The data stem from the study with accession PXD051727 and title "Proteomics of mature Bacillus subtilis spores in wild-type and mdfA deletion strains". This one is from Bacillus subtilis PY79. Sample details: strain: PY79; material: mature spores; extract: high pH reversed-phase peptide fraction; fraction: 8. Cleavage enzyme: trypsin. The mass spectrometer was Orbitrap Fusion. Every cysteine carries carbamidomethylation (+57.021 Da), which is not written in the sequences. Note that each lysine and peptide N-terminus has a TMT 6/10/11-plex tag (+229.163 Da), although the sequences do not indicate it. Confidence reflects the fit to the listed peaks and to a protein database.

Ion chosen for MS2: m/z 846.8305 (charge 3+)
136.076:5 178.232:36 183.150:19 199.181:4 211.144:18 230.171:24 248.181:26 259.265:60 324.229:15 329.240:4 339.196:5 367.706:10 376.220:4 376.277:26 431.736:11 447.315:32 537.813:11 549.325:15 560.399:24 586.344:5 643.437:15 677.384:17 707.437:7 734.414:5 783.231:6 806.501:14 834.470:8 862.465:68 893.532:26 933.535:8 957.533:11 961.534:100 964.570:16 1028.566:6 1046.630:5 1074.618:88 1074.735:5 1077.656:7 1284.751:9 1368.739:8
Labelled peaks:
- y1 +K, 376.28
- y2 +A, 447.32
- y3 +L, 560.40
- y4 +M(ox), 707.44
- y6 +SY, 957.53
- y7 +A, 1028.57
- b1 +V, 329.24
- b3 +GY, 549.33
- b4 +Q, 677.38
- b6 +GQ, 862.47
- b7 +V, 961.53
- b8 +L, 1074.62
- b10 +PI, 1284.75
- y4-CH4SO, 643.44
- y5-CH4SO, 806.50
- y6-CH4SO, 893.53
- y7-CH4SO, 964.57
- y8-CH4SO, 1077.66
- a6, 834.47
- a7, 933.54
- a8, 1046.63
- int LP-CO, 183.15
- int LP, 211.14
- int LPI, 324.23
- immonium Y, 136.08
- intact tag, 230.17
Sequence: VGYQGQVLPILLASYM(ox)LAK (prob. 99%)
PTMs: oxidation on M16; Monoisotopic mass: 2537.4697 Da; Error: -0.0 ppm; Neutral mass: 2537.470 Da; Stretches of unproven order: G2-Y3, G5-Q6, P9-I10, S14-Y15